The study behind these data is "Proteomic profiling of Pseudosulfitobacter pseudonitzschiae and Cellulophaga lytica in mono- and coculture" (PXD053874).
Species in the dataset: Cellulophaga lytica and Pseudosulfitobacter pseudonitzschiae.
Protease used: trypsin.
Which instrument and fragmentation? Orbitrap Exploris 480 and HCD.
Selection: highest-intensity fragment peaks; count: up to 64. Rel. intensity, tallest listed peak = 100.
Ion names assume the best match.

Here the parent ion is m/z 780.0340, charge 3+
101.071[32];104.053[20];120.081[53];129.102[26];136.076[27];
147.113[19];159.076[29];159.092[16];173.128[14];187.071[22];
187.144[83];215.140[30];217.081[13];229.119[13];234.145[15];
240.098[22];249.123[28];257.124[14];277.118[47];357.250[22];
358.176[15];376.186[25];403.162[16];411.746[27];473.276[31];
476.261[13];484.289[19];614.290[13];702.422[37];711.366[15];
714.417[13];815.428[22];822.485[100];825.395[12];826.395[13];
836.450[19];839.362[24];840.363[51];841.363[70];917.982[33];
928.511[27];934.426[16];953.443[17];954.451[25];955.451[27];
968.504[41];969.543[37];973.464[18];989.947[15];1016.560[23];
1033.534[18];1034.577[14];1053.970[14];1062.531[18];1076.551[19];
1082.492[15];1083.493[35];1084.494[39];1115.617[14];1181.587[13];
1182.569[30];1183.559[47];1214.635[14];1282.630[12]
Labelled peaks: {"y1": 147.113, "y2": 234.145, "y4": 484.289, "y7": 822.485, "y7^2+": 411.746, "y11": 1214.635, "y16^2+": 934.426, "b2": 215.140, "y1-18": 129.102, "y17-17^2+": 989.947, "y18-17^2+": 1053.970, "a2": 187.144, "internal-PQLH": 476.261, "imm. Q": 101.071, "imm. M": 104.053, "imm. F": 120.081, "imm. Y": 136.076}
Rank 1: TLQQYMDEN[Deamidated]GGMFPQLHISK
Confidence: 80%